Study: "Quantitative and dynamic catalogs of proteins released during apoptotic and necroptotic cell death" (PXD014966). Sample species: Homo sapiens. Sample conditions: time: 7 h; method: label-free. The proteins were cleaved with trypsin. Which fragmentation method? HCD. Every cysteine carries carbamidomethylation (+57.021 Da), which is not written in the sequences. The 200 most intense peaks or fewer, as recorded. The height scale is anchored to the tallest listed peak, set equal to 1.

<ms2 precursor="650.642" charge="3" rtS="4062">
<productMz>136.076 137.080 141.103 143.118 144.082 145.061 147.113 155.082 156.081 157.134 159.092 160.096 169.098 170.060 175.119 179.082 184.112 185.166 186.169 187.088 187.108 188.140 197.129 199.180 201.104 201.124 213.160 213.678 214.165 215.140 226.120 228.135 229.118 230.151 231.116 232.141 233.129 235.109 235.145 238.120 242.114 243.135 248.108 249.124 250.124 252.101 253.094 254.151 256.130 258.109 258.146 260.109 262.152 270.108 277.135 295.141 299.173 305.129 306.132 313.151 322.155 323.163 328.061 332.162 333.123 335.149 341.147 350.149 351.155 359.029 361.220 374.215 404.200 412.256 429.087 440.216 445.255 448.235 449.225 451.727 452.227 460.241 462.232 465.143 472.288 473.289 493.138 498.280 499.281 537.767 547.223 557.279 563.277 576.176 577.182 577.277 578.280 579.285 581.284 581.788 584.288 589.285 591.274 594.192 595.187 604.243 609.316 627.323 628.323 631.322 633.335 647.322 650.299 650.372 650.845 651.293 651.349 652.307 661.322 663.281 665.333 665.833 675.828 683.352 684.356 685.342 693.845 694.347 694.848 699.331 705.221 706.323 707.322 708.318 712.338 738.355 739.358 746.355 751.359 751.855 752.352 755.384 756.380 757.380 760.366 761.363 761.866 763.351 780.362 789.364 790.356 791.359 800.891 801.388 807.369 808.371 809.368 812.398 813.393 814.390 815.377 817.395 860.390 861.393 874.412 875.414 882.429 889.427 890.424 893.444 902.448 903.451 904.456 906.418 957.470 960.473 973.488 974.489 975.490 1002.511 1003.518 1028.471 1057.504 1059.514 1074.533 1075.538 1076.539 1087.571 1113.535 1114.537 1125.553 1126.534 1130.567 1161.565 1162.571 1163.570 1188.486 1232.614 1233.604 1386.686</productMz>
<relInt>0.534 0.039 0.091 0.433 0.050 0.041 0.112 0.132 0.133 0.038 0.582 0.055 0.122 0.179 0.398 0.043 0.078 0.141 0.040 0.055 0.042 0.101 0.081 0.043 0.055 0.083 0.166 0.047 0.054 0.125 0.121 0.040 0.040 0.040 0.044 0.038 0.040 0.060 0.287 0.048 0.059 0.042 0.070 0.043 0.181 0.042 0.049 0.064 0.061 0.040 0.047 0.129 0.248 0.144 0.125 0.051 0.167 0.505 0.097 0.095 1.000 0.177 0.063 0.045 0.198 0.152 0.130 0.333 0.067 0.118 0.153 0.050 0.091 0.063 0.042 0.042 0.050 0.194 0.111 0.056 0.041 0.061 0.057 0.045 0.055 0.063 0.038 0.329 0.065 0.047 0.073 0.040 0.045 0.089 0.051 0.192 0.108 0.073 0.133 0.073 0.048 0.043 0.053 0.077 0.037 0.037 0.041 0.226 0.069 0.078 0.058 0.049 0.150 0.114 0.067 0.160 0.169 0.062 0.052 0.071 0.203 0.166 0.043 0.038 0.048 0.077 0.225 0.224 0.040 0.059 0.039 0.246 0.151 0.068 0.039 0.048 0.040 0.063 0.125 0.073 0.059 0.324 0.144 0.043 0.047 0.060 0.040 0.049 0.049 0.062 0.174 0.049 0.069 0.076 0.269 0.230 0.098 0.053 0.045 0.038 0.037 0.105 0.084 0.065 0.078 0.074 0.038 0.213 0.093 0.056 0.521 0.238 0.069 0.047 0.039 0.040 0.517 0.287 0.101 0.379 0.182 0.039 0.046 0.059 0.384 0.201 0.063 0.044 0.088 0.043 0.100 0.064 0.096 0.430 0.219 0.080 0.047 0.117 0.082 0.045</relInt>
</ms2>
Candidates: {"WYVDGPASTAFQEHVSR": "99%"}
Elemental formula: C88H124N24O27 | Intensity explained: 47% | Bond coverage: 16 of 16 | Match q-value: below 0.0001 | Protein: Lanosterol synthase (LSS, P48449) | Taxon: Homo sapiens | Stretches of unproven order: none
Fragment matches:
136.08	Imm-Y
137.08	Imm-Y iso1
141.10	int. PA-CO
155.08	int. GP
159.09	Imm-W
160.10	Imm-W iso1
169.10	int. PA
175.12	y1
187.11	int. VS
226.12	int. GPA
238.12	int. PAS-H2O
256.13	int. PAS
258.11	int. QE
262.15	y2
270.11	int. DGP
313.15	int. GPAS
322.16	a2
341.15	int. DGPA
350.15	b2
351.16	b2 iso1
361.22	y3
449.23	b3
451.73	y7²⁺
452.23	y7²⁺ iso1
498.28	y4
499.28	y4 iso1
537.77	y9²⁺
581.28	y10²⁺
581.79	y10²⁺ iso1
609.32	y5-H2O
627.32	y5
628.32	y5 iso1
665.33	y12²⁺
665.83	y12²⁺ iso1
693.85	y13²⁺
694.35	y13²⁺ iso1
694.85	y13²⁺ iso2
738.36	y6-NH3
739.36	y6-NH3 iso1
751.36	y14²⁺
751.86	y14²⁺ iso1
752.35	y14²⁺ iso2
755.38	y6
756.38	y6 iso1
757.38	y6 iso2
761.36	a7
789.36	b7
800.89	y15²⁺
801.39	y15²⁺ iso1
882.43	y16²⁺
902.45	y7
903.45	y7 iso1
904.46	y7 iso2
973.49	y8
974.49	y8 iso1
975.49	y8 iso2
1057.50	y9-NH3
1074.53	y9
1075.54	y9 iso1
1076.54	y9 iso2
1161.57	y10
1162.57	y10 iso1
1163.57	y10 iso2
1232.61	y11
1386.69	y13